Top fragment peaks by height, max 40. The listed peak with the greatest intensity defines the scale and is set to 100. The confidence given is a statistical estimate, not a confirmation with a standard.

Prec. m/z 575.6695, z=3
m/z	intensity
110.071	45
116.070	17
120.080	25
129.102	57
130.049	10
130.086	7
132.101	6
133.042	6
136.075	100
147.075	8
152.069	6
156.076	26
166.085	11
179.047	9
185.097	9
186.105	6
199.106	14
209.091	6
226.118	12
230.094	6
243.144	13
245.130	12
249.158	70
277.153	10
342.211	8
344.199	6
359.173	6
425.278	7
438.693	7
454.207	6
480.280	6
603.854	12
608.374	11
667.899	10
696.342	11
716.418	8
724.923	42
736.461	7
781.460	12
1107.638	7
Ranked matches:
  YINKVEELKKKYGI	99%
PTMs: none | Precursor mass error: -0.3 ppm | Bonds covered: 10 of 13 | Protein match: Acyl-CoA-binding protein (DBI, P07108) | Residues: 74-87 | Observed mass: 1723.987 Da | Order not shown by the fragments: K11-G13
What each peak is: 132.101 y1, 480.280 y4, 608.374 y5, 736.461 y6, 425.278 y7++, 1107.638 y9, 603.854 y10++, 667.899 y11++, 724.923 y12++, 781.460 y13++, 277.153 b2, 249.158 a2, 243.144 internal NK, 342.211 internal NKV, 136.075 Y immonium

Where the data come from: Origin (species): Homo sapiens. Sample conditions: material: urine; clinical group: healthy; extract: endogenous peptide fraction (ultrafiltrate); fraction: fraction 7-9; method: LC-MS/MS, Q Exactive. Fragmentation | HCD.